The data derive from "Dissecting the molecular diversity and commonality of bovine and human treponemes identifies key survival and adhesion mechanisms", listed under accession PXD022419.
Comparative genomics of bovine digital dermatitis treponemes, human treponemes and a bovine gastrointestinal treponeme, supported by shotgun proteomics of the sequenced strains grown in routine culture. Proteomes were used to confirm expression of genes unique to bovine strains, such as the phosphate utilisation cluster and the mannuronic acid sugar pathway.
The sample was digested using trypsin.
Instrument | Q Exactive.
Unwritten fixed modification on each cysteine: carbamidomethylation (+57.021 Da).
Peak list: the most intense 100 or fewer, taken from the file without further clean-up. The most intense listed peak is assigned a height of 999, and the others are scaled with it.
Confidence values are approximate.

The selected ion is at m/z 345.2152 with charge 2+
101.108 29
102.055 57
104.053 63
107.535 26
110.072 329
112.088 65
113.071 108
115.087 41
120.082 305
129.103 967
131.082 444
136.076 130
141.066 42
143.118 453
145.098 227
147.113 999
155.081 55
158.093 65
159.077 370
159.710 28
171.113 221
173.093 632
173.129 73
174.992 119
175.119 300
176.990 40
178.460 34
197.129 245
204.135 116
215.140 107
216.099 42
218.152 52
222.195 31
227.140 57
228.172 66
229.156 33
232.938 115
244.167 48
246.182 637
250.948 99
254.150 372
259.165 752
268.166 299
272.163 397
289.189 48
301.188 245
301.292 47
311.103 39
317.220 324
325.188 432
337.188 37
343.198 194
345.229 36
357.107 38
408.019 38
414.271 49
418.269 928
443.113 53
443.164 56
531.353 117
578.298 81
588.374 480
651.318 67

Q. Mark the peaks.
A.
101.108,Imm-K
129.103,y1-H2O
131.082,a2
141.066,b2-H2O
143.118,int. GI-CO
145.098,int. TA-CO
147.113,y1
155.081,int. TA-H2O
159.077,b2
171.113,int. GI
173.093,int. TA
197.129,int. IT-H2O
215.140,int. IT
228.172,y2-H2O
229.156,y2-NH3
244.167,a3
246.182,y2
254.150,b3-H2O
272.163,b3
317.220,y3
343.198,int. GITA
418.269,y4
531.353,y5
588.374,y6

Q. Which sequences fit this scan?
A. TGITAVK
Estimated probability: 99%

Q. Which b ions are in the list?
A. b2 and b3.

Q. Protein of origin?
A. Leucine-rich repeat domain-containing protein (TPHV1_40043, A0A0B7GZZ6, Treponema phagedenis), residues 484 to 490.

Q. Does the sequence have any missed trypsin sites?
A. Missed cleavages: none.

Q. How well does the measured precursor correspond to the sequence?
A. Error in ppm: +5.7 (calculated m/z 345.2132).